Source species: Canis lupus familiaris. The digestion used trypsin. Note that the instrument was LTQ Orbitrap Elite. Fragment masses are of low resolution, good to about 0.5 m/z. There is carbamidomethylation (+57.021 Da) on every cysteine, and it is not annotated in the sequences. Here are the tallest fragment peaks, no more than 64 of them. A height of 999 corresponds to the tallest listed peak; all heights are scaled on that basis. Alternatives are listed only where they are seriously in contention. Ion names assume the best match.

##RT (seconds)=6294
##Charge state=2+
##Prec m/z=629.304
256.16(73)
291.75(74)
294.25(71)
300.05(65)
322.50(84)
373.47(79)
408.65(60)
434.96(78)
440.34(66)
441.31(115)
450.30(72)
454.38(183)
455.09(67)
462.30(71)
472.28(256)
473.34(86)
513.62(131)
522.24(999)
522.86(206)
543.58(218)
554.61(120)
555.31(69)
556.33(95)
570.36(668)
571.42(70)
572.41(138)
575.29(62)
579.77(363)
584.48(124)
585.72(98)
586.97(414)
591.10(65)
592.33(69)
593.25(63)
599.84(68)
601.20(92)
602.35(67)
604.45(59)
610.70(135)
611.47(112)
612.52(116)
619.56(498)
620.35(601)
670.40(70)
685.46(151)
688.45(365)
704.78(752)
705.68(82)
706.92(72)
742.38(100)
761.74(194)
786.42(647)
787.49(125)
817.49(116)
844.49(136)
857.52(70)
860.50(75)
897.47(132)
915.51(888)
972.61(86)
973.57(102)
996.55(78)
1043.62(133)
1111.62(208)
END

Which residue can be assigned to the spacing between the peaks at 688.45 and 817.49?
Gap of 129.04 observed, consistent with residue mass 129.04 for glutamate (E).

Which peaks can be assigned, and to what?
294.25: y2; 441.31: y3; 454.38: b4-H2O; 472.28: b4; 473.34: b4+i; 522.24: y8^2; 555.31: b5-H2O; 556.33: b5-NH3 or b9^2; 570.36: y4; 571.42: y4+i; 579.77: y9^2; 620.35: prec-H2O^2; 670.40: b6-H2O; 685.46: y5; 688.45: b6; 786.42: y6; 787.49: y6+i; 817.49: b7; 897.47: y7-H2O; 915.51: y7; 1043.62: y8; 1111.62: b9

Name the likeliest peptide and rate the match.
VDKETDEFFK
Confidence in the match: 0.99

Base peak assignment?
Assignment for m/z 522.24: y8^2, i.e. the last 8 residues (KETDEFFK), charge 2+.